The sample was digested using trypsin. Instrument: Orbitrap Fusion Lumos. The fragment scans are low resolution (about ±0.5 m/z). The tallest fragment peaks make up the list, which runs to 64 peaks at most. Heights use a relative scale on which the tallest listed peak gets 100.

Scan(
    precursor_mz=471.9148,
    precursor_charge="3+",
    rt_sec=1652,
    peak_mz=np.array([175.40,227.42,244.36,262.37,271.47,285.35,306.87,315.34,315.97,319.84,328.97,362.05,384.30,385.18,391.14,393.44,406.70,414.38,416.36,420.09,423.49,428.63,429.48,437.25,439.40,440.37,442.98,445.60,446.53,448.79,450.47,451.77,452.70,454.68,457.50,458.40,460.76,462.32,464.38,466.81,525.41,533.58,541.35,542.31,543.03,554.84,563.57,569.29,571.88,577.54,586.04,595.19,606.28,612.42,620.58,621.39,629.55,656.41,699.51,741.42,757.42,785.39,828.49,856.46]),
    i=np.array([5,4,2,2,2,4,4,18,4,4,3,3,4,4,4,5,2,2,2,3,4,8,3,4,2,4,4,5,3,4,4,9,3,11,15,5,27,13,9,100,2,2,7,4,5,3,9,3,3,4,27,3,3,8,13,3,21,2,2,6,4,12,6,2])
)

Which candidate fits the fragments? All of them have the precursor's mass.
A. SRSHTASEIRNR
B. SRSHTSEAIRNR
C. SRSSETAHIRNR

The peptide is SRSHTSEAIRNR (B). Matched b and y ion counts: 12 for A, 18 for B and 9 for C.

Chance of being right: 99%
Fragment matches: 175.40: y1, 244.36: b2, 315.34: y5 2+, 428.63: b8 2+ or y3-NH3, 563.57: b10 2+, 586.04: y10 2+, 620.58: b11 2+, 629.55: y5, 656.41: b6, 785.39: b7, 856.46: b8